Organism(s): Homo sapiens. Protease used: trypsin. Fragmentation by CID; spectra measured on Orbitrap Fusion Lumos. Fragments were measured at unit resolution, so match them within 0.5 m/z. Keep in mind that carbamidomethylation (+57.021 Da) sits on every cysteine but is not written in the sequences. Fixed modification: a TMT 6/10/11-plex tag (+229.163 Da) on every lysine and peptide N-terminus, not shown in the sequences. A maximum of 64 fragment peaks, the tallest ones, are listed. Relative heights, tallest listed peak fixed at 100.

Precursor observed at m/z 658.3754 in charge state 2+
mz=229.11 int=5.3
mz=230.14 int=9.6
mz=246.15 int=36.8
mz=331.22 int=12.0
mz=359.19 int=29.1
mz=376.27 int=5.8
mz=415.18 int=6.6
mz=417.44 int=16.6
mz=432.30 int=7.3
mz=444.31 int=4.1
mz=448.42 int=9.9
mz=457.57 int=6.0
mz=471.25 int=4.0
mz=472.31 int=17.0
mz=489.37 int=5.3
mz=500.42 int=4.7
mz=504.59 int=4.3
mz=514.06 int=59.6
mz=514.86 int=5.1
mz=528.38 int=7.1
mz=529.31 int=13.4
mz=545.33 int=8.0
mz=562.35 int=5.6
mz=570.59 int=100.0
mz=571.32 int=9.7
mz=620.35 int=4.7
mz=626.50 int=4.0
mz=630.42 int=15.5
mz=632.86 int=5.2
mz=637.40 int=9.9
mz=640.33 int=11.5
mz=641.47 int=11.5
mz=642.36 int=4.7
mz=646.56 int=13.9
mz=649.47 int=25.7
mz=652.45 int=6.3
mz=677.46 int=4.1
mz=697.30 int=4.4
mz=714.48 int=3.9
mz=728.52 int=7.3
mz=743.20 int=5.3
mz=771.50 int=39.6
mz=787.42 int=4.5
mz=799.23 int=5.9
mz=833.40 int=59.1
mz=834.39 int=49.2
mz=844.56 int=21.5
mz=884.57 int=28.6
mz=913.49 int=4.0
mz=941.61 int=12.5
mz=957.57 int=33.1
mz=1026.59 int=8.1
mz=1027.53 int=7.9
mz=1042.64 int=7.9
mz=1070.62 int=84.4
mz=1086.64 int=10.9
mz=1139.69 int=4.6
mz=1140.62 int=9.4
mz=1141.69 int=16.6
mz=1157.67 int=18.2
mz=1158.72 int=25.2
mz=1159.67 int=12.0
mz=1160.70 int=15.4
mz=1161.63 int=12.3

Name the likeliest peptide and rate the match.
ELGELLGEAR (confidence 0.99)

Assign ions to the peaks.
246.15 is y2, 432.30 is y4, 545.33 is y5, 787.42 is y7, 844.56 is y8, 957.57 is y9, 359.19 is b1, 472.31 is b2, 529.31 is b3, 771.50 is b5, 884.57 is b6, 941.61 is b7, 1070.62 is b8, 1141.69 is b9, 229.11 is y2-17, 415.18 is y4-17, 528.38 is y5-17, 331.22 is a1, 444.31 is a2, 630.42 is a4, 1042.64 is a8, 640.33 is b4-18 or y6-18, 641.47 is y6-17 or b4-17, 649.47 is precursor-18^2

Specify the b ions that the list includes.
b1, b2, b3, b5, b6, b7, b8 and b9.

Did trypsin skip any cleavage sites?
None were missed.